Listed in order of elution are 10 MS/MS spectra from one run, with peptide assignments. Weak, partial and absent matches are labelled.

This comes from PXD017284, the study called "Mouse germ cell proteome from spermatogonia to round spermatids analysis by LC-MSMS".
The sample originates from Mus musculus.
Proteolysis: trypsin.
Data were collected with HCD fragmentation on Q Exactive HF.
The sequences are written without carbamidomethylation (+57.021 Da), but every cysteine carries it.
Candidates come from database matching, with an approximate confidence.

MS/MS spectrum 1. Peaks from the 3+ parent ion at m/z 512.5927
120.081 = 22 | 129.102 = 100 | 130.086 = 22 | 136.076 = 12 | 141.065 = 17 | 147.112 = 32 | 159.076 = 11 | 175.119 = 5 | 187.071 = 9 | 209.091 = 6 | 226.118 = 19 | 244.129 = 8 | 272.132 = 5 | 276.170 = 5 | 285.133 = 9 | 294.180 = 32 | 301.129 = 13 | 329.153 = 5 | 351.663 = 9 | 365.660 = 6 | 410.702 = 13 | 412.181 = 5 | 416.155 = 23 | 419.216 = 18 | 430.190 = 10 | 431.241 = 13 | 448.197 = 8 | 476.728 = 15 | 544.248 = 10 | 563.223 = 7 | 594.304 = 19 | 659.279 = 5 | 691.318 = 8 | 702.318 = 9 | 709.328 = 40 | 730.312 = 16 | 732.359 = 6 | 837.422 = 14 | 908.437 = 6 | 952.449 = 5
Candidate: AKDQGKPEVGEYSK
P(correct): 60%
Lower-ranked matches: none in contention
Observed mass: 1534.756 Da
Fragment ions:
129.102 → y1-H2O
147.112 → y1
130.086 → y1-NH3
419.216 → b8-NH3 2+
837.422 → b8-NH3
136.076 → Imm-Y
908.437 → y8

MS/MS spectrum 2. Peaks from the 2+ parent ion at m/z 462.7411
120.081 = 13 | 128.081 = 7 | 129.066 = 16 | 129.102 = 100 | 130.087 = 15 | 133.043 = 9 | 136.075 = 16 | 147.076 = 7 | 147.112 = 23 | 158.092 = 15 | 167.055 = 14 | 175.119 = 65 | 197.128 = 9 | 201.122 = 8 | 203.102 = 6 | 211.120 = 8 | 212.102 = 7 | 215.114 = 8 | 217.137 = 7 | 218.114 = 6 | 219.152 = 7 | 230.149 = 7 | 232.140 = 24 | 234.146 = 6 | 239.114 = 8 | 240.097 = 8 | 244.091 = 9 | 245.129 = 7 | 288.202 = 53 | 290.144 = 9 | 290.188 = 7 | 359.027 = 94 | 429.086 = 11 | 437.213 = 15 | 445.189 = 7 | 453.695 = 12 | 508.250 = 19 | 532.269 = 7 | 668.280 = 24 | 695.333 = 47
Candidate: TKYEDLR
P(correct): 98%
Lower-ranked matches: none in contention
Monoisotopic mass: 923.4712 Da
Precursor error: -3.9 ppm
Observed mass: 923.468 Da
Residues whose order the peaks leave open: T1-K2, E4-D5
Fragment ions:
175.119 → y1
288.202 → y2
695.333 → y5
136.075 → Imm-Y
158.092 → y1-NH3
230.149 → b2
532.269 → y4

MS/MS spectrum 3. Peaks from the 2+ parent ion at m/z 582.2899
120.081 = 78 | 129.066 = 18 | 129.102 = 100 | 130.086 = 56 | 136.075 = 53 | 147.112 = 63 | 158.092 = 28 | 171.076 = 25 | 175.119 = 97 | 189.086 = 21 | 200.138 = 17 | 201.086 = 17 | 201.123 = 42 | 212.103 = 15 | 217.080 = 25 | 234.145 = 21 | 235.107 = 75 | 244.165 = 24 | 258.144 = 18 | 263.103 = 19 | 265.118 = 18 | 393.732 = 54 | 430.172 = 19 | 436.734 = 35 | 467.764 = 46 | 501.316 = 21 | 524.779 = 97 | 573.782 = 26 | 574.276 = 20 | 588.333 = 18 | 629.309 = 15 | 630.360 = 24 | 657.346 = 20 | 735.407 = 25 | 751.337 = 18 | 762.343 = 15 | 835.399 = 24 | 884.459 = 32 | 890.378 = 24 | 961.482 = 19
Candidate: DFDREVQVR
P(correct): 99%
Lower-ranked matches: none in contention
Monoisotopic mass: 1162.5731 Da
Precursor error: -6.7 ppm
Observed mass: 1162.565 Da
Residues whose order the peaks leave open: Q7-V8
Fragment ions:
524.779 → y8 2+
175.119 → y1
120.081 → Imm-F
235.107 → a2
393.732 → y6 2+
884.459 → y7-NH3
158.092 → y1-NH3
573.782 → p-NH3 2+
630.360 → y5
501.316 → y4
263.103 → b2
762.343 → b6

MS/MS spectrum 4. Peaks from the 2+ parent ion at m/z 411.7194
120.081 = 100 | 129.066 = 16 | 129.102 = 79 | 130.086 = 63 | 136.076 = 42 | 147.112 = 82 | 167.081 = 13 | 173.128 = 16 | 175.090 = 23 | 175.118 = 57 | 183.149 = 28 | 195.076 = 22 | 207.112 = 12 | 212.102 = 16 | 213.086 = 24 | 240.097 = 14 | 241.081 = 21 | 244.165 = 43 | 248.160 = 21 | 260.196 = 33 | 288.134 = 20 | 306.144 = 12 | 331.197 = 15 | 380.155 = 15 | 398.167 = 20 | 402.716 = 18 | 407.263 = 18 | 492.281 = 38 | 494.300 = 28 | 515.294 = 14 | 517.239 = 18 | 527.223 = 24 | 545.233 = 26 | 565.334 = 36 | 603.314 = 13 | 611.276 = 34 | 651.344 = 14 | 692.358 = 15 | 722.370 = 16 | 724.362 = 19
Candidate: QEASFLK
P(correct): 99%
Lower-ranked matches: none in contention
Monoisotopic mass: 821.4283 Da
Precursor error: -4.9 ppm
Observed mass: 821.424 Da
Residues whose order the peaks leave open: Q1-E2
Fragment ions:
120.081 → Imm-F
147.112 → y1
129.102 → y1-H2O
130.086 → y1-NH3
565.334 → y5
260.196 → y2
494.300 → y4
545.233 → b5-H2O
241.081 → b2-NH3
398.167 → b4-H2O
288.134 → ASF-H2O internal
407.263 → y3
402.716 → p-H2O 2+
240.097 → b2-H2O
306.144 → ASF internal

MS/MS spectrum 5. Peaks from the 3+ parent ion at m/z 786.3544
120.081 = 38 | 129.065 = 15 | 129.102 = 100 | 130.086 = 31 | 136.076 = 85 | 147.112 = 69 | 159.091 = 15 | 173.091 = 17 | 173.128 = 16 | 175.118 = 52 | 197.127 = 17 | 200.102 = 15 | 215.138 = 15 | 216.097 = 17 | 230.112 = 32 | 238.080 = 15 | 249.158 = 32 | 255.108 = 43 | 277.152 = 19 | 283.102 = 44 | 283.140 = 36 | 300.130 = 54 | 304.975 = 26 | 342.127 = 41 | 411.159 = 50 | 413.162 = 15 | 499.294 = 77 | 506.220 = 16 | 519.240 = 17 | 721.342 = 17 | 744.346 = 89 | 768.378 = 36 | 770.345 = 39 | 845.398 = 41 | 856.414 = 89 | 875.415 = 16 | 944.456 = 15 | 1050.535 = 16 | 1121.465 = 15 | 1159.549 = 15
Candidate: [Gln->pyro-Glu]-QGGGQPSSFSPGQSQVTPQDQEK
P(correct): 90%
Lower-ranked matches: none in contention
Monoisotopic mass: 2356.0567 Da
Precursor error: -6.5 ppm
Observed mass: 2356.041 Da
Residues whose order the peaks leave open: Q1-G4, P6-S10, P11-Q13, S14-Q15, P18-Q19, D20-E22
Fragment ions:
129.102 → y1-H2O
744.346 → y6
147.112 → y1
300.130 → GGGQ internal
411.159 → b5
283.102 → b4
255.108 → a4
845.398 → y7
120.081 → Imm-F
283.140 → GQP internal
130.086 → y1-NH3
721.342 → y13 2+
519.240 → y4
506.220 → PSSFS internal
1159.549 → y10
944.456 → y8

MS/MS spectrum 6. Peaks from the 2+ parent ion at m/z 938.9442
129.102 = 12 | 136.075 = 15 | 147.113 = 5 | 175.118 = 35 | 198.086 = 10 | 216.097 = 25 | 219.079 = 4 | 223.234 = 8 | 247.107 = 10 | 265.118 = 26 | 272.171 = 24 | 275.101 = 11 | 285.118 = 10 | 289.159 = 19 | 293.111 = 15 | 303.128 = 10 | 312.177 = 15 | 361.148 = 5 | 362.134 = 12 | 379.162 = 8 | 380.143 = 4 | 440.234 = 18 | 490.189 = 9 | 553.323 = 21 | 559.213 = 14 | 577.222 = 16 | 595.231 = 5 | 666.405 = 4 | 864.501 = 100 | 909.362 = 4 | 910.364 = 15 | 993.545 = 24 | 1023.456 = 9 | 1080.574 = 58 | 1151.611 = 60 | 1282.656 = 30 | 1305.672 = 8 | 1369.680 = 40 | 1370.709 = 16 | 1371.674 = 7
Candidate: EYSQSMASEPTLLQHR
P(correct): 99%
Lower-ranked matches: none in contention
Monoisotopic mass: 1875.8785 Da
Precursor error: -2.5 ppm
Observed mass: 1875.874 Da
Residues whose order the peaks leave open: E1-Y2, P10-T11
Fragment ions:
864.501 → y7
1151.611 → y10
1080.574 → y9
1369.680 → y12
175.118 → y1
1282.656 → y11
265.118 → a2
216.097 → SQ internal
993.545 → y8
553.323 → y4
440.234 → y3
577.222 → b5-H2O
293.111 → b2
136.075 → Imm-Y
312.177 → y2
362.134 → b3-H2O
275.101 → b2-H2O
303.128 → SQS internal
198.086 → SQ-H2O internal
285.118 → SQS-H2O internal
490.189 → b4-H2O
379.162 → YSQ internal
361.148 → YSQ-H2O internal
595.231 → b5
380.143 → b3
666.405 → y5
219.079 → SM internal

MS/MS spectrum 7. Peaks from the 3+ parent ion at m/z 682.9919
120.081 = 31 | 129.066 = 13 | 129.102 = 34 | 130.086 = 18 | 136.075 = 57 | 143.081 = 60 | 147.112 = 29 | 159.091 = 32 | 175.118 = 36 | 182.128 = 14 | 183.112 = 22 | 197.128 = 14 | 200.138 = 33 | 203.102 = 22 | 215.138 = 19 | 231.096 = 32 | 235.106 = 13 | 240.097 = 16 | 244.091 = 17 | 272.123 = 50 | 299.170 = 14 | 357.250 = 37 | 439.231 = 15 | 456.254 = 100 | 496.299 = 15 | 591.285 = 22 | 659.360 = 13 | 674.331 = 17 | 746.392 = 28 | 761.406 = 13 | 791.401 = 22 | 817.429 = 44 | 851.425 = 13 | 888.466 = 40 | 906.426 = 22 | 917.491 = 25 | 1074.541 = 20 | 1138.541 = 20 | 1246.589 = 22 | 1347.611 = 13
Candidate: TEVEGLQQQQDSLWTER
P(correct): 90%
Lower-ranked matches: none in contention
Monoisotopic mass: 2045.9654 Da
Precursor error: -5.6 ppm
Observed mass: 2045.954 Da
Residues whose order the peaks leave open: T1-E2, V3-Q10, S12-L13, W14-E16
Fragment ions:
175.118 → y1
159.091 → Imm-W
231.096 → b2
906.426 → y7
591.285 → y4
203.102 → a2
791.401 → y6
Looks chimeric with: AAEIANETGDWAASYHLAR, charge 3, m/z 682.66; its peaks: b2 143.081, b3 272.123, y4 496.299, y5 659.360, y6 746.392, y7 817.429, y8 888.466, y9 1074.541, y11 1246.589

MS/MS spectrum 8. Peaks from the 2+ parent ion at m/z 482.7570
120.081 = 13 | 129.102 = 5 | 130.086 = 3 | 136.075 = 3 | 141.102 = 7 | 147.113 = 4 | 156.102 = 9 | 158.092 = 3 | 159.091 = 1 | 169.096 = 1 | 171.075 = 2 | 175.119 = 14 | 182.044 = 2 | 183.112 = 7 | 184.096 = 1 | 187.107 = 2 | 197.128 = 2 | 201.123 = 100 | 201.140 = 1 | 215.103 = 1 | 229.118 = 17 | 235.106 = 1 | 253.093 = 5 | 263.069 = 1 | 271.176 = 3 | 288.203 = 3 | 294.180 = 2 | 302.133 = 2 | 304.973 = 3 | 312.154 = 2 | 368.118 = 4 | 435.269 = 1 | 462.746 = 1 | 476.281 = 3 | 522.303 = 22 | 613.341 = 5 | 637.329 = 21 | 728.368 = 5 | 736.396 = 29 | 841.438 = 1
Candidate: DIVDSFIR
P(correct): 99%
Lower-ranked matches: none in contention
Monoisotopic mass: 963.5025 Da
Precursor error: -3.2 ppm
Observed mass: 963.499 Da
Residues whose order the peaks leave open: D1-I2
Fragment ions:
201.123 → a2
736.396 → y6
522.303 → y4
637.329 → y5
229.118 → b2
175.119 → y1
120.081 → Imm-F
271.176 → y2-NH3
288.203 → y2
158.092 → y1-NH3
187.107 → VD-CO internal
302.133 → VDS internal
235.106 → SF internal
215.103 → VD internal
435.269 → y3

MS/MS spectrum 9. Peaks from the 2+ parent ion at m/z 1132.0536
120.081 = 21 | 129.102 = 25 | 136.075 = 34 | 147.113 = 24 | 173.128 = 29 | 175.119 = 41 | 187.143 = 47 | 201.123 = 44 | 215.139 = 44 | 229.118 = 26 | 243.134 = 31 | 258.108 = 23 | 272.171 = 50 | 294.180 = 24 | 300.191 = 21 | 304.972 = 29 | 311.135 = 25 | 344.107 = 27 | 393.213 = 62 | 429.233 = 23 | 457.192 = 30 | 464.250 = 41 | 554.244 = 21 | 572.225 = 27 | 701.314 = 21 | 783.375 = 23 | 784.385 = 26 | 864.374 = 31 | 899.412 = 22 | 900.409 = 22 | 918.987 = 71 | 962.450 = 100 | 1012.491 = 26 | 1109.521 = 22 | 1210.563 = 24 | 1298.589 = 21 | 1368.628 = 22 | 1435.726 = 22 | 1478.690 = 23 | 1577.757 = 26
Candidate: EQALEQEWEQLLQQTHPR
P(correct): 60%
Lower-ranked matches: none in contention
Observed mass: 2262.093 Da
Fragment ions:
272.171 → y2
175.119 → y1
311.135 → b3-H2O
258.108 → b2
1435.726 → y11
554.244 → b5-NH3

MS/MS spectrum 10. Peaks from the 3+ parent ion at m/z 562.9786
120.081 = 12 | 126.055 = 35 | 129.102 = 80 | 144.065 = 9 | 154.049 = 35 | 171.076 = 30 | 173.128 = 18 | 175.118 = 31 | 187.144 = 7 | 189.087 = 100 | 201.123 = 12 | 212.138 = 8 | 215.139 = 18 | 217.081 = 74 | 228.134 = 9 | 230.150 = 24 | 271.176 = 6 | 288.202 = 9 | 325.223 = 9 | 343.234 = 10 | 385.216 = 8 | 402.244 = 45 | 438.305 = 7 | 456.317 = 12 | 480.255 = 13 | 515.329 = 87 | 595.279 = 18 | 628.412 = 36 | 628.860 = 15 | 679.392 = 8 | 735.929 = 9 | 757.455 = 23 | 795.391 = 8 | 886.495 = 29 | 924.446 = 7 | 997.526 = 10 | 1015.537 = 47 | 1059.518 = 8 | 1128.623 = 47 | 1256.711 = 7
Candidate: SELTKLEEEILNLR
P(correct): 99%
Lower-ranked matches: none in contention
Monoisotopic mass: 1685.9200 Da
Precursor error: -3.5 ppm
Observed mass: 1685.914 Da
Residues whose order the peaks leave open: S1-E2
Fragment ions:
189.087 → a2
515.329 → y4
217.081 → b2
1128.623 → y9
1015.537 → y8
402.244 → y3
628.412 → y5
175.118 → y1
886.495 → y7
230.150 → TK internal
757.455 → y6
215.139 → LT internal
628.860 → y10 2+
456.317 → LTKL internal
343.234 → LTK internal
997.526 → y8-H2O
228.134 → LN internal
288.202 → y2
325.223 → LTK-H2O internal
735.929 → y12 2+
385.216 → y3-NH3
1059.518 → b9
679.392 → y11 2+
212.138 → TK-H2O internal
187.144 → LT-CO internal
1256.711 → y10
271.176 → y2-NH3